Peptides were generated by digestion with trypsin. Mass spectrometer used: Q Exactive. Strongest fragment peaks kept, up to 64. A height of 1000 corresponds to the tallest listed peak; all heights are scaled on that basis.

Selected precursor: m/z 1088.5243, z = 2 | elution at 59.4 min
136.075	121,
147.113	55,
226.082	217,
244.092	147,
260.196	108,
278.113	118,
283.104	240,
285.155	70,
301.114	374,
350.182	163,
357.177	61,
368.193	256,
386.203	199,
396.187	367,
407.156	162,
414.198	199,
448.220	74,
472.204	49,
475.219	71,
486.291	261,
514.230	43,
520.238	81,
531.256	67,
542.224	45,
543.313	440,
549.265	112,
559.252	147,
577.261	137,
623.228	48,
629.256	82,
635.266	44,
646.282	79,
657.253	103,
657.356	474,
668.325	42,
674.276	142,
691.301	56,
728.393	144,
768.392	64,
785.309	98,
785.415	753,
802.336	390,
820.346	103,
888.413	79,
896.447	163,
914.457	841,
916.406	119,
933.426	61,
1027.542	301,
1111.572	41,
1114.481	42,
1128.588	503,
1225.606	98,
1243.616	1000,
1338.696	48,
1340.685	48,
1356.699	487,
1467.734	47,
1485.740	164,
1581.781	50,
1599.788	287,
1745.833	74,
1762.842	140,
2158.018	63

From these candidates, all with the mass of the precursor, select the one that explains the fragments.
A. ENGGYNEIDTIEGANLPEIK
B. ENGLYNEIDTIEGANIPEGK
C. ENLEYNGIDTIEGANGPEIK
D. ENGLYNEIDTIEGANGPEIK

Choice D, ENGLYNEIDTIEGANGPEIK. Per candidate, the matched b and y ions number 5 for A, 20 for B, 16 for C and 22 for D.

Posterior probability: 99%
Peak labels: 147.113 (y1), 260.196 (y2), 486.291 (y4), 543.313 (y5), 657.356 (y6), 728.393 (y7), 785.415 (y8), 914.457 (y9), 1027.542 (y10), 1128.588 (y11), 1243.616 (y12), 1356.699 (y13), 1485.740 (y14), 1599.788 (y15), 1762.842 (y16), 244.092 (b2), 301.114 (b3), 414.198 (b4), 577.261 (b5), 691.301 (b6), 820.346 (b7), 933.426 (b8), 768.392 (y8-NH3), 896.447 (y9-H2O), 1225.606 (y12-H2O), 1338.696 (y13-H2O), 1467.734 (y14-H2O), 1581.781 (y15-H2O), 1745.833 (y16-NH3), 226.082 (b2-H2O), 283.104 (b3-H2O), 396.187 (b4-H2O), 559.252 (b5-H2O), 674.276 (b6-NH3), 802.336 (b7-H2O), 916.406 (b8-NH3), 386.203 (a4), 549.265 (a5), 278.113 (internal-YN), 285.155 (internal-NGL), 357.177 (internal-NEI), 407.156 (internal-YNE), 448.220 (internal-NGLY), 472.204 (internal-NEID), 520.238 (internal-LYNE), 136.075 (Y immonium)